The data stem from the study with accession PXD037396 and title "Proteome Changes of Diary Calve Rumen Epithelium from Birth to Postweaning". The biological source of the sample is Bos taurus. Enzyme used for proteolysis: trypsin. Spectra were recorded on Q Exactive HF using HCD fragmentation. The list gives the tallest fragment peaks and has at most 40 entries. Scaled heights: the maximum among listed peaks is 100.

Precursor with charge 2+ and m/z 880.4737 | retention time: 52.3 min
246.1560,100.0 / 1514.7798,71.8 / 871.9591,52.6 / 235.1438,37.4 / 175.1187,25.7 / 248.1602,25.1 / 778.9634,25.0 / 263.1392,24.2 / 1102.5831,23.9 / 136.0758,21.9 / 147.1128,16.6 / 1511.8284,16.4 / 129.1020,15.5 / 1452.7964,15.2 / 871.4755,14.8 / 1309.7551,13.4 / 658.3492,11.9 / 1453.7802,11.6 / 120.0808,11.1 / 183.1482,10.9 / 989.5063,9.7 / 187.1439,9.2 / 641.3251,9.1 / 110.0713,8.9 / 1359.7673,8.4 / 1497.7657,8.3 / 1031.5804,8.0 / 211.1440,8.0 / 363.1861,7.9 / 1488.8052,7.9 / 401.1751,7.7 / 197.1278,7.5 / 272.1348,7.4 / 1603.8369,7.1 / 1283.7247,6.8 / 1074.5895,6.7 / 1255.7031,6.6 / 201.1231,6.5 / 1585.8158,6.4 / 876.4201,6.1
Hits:
1. RDEASGLFLLPLSDAR (confidence 0.99)
PTMs: none; Chemical formula: C77H126N22O25; Precursor mass error: +3.6 ppm; Intensity explained: 61%; Bonds covered: 9 of 15; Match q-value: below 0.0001; Species: Bos taurus
Peak assignments:
| m/z | ion |
|---|---|
| 246.16 | y2 |
| 1514.78 | b14 |
| 871.96 | prec-NH3++ |
| 175.12 | y1 |
| 1102.58 | b10 |
| 871.48 | prec-H2O++ |
| 658.35 | y6 |
| 120.08 | imm. F |
| 183.15 | int. LP-CO |
| 989.51 | b9 |
| 641.33 | y6-NH3 |
| 1359.77 | y13 |
| 1497.77 | b14-NH3 |
| 1031.58 | y9 |
| 211.14 | int. LP |
| 1488.81 | y14 |
| 401.18 | b3 |
| 272.13 | b2 |
| 1603.84 | y15 |
| 1074.59 | a10 |
| 201.12 | int. LS |
| 1585.82 | b15 |
| 876.42 | b8 |